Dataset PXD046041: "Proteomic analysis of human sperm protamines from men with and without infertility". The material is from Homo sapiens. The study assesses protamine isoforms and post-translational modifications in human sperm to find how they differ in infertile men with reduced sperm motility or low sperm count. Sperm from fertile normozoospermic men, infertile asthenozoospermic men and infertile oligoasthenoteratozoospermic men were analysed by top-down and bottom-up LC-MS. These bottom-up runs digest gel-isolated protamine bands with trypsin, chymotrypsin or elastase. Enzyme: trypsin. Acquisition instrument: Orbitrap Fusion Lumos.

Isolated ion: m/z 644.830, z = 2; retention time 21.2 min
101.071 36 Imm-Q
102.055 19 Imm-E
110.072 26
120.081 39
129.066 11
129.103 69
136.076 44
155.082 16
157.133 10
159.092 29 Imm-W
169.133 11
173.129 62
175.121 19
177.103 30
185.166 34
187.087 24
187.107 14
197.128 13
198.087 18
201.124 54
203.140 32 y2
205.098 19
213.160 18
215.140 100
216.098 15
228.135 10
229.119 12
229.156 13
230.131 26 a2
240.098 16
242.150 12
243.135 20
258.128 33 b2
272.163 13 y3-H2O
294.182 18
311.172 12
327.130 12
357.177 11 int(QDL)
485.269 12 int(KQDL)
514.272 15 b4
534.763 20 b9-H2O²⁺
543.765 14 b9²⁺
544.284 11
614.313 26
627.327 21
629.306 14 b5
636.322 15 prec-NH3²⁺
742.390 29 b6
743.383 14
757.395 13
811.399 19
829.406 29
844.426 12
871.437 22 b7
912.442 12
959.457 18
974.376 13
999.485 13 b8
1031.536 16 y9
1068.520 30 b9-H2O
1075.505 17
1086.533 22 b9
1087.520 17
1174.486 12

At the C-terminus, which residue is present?
Alanine, A.

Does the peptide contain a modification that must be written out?
No, there is none to report.

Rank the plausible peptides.
AWKQDLEQSLA, probability 0.99